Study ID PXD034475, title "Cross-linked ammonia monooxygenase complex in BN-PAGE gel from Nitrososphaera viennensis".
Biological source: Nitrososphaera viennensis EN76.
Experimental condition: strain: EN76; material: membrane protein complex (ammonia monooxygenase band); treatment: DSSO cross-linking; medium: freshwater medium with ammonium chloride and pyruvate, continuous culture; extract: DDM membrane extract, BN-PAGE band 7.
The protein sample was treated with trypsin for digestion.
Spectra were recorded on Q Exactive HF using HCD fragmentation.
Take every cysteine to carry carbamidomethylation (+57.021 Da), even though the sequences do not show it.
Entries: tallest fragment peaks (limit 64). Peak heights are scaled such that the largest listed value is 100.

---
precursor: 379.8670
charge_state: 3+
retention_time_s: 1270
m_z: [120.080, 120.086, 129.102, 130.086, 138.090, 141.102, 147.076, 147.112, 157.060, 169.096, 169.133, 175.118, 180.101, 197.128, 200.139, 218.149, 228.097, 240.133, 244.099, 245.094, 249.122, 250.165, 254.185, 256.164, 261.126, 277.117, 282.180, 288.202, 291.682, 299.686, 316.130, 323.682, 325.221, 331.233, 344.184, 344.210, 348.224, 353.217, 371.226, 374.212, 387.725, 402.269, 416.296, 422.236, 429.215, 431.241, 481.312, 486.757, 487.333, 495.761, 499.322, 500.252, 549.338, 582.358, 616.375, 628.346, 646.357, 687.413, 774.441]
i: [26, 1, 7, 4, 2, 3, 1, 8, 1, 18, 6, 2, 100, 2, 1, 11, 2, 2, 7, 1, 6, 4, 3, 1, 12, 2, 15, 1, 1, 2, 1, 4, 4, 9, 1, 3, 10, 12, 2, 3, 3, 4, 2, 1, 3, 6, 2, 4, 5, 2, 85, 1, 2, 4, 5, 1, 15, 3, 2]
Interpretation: FESSAEAIRK (confidence 0.99)
Error: -3.0 ppm; Share of listed intensity explained: 21%; Backbone bonds with an ion: 8 of 9; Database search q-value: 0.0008; Protein: Helicase domain protein (NVIE_009160, A0A060HNJ9); Protein's organism: Nitrososphaera viennensis; Neutral mass: 1136.579 Da
Fragment annotation: 120.08 is imm F, 129.10 is y1-H2O, 130.09 is y1-NH3, 147.11 is y1, 200.14 is y3-NH3++, 249.12 is a2, 277.12 is b2, 299.69 is y5-H2O++, 344.21 is y6++, 387.73 is y7++, 416.30 is y3, 422.24 is y8-H2O++, 431.24 is y8++, 486.76 is y9-H2O++, 487.33 is y4, 495.76 is y9++, 616.38 is y5, 687.41 is y6, 774.44 is y7